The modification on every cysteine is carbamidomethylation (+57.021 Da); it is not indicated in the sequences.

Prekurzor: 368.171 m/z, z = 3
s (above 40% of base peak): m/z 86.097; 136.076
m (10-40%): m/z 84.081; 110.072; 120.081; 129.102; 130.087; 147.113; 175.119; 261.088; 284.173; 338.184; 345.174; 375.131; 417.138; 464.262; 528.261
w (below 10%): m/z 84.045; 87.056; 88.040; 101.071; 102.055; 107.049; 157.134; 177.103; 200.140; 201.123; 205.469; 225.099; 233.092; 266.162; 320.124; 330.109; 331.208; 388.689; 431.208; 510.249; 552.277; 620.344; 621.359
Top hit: YYSHVDYR
Confidence in the match: firm
Not ruled out: none in contention
Calculated mass: 1101.4880 Da | Cleavages seen: 5 of 7 | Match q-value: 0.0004 | Protein's organism: Homo sapiens | Neutral mass: 1101.491 Da | Order taken from the database: V5-D6
Ions assigned:
imm(D): 88.040
imm(H): 110.072
imm(Y): 136.076
y1: 175.119
y2: 338.184
y5^2: 345.174
y6^2: 388.689
y4: 552.277

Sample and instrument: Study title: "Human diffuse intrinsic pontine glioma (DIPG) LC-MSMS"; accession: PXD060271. Source organism: Homo sapiens. The study examines how H3.3K27M oncohistones drive CREB5/ID1 expression to sustain stem-like states in diffuse intrinsic pontine glioma (DIPG) cells, and how CREB5 works with the chromatin remodeler BRG1. This dataset is an anti-Flag immunoprecipitation mass spectrometry experiment in DIPG cells, comparing a Flag-tagged bait with an empty vector control. Digested with trypsin. Instrument: Q Exactive HF; fragmentation: HCD.